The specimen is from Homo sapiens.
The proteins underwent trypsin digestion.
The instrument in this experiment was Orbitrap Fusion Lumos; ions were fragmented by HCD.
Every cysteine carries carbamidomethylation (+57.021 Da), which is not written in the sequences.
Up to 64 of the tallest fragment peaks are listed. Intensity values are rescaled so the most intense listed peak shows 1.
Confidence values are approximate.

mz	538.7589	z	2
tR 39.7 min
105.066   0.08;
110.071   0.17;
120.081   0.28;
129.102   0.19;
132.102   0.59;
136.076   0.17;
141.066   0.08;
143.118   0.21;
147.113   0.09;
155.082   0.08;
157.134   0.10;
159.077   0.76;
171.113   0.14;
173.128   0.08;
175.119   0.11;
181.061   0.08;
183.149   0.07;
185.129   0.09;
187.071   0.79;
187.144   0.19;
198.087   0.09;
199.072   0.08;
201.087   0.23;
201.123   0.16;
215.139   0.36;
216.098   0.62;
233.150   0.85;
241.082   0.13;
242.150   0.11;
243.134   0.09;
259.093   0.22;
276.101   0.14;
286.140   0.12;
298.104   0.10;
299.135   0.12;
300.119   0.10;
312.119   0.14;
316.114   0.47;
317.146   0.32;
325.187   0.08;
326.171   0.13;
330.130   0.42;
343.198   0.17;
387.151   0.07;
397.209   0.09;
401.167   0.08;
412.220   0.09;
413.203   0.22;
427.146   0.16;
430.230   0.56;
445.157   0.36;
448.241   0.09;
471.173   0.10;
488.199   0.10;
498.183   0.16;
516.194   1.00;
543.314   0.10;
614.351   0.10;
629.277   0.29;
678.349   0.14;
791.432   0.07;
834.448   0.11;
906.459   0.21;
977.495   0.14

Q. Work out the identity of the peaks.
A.
y1: 132.102
internal-AI-CO: 157.134
a2: 159.077
internal-IS-CO: 173.128
internal-AI: 185.129
b2: 187.071
internal-SQ-H2O: 198.087
internal-AE: 201.087
internal-IS: 201.123
y2-H2O: 215.139
internal-SQ: 216.098
y2: 233.150
internal-EE-H2O: 241.082
internal-EE: 259.093
b3-H2O: 298.104
internal-SQT-H2O: 299.135
internal-AEE-H2O: 312.119
b3: 316.114
internal-SQT: 317.146
internal-AEE: 330.130
y3-H2O: 343.198
internal-AEEA: 401.167
b4-H2O: 427.146
y4-H2O: 430.230
b4: 445.157
y4: 448.241
a5: 488.199
b5-H2O: 498.183
b5: 516.194
y5-H2O: 543.314
y6-H2O: 614.351
b6: 629.277

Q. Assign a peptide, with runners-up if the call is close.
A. DAEEAISQTI, 99%